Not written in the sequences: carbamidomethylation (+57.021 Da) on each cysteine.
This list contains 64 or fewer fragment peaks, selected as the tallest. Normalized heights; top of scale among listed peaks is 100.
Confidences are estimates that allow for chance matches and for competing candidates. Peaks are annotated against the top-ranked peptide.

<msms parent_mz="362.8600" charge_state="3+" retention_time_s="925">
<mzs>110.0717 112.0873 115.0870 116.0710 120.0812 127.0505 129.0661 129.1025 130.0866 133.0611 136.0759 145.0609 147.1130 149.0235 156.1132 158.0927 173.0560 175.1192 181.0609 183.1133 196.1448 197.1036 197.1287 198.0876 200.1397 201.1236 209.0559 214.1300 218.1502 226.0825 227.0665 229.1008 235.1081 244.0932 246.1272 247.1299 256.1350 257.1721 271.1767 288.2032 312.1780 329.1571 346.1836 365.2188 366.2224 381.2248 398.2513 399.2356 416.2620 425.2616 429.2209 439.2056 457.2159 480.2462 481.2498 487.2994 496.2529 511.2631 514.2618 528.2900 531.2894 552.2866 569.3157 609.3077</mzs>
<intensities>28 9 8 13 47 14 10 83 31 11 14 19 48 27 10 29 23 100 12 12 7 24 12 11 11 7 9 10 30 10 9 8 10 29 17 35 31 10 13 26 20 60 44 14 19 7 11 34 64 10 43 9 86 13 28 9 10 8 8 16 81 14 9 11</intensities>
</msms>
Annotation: [(175.1192, "y1+"), (457.2159, "b4+"), (531.2894, "y4+"), (416.2620, "y3+"), (329.1571, "b3+"), (429.2209, "a4+"), (399.2356, "y3-NH3+"), (158.0927, "y1-NH3+"), (288.2032, "y2+"), (197.1036, "b2-NH3+"), (271.1767, "y2-NH3+"), (398.2513, "y3-H2O+"), (214.1300, "b2+"), (439.2056, "b4-H2O+"), (112.0873, "imm R-NH3"), (514.2618, "y4-NH3+")]
Ranking:
* GRDQVDQLR (99%)
Mods: none; Elemental formula: C43H75N17O16; Theoretical neutral mass: 1085.5578 Da; Bond coverage: 7 of 8; Source protein: Cingulin (Cgn, P59242); Measured neutral mass: 1085.558 Da; Order not fixed by the main ion series: G1-R2

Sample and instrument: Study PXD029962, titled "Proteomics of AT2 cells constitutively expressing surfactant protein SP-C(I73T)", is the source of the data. Material from Mus musculus was analysed. The protein sample was treated with trypsin for digestion. MS instrument: Q Exactive HF | fragmentation: HCD.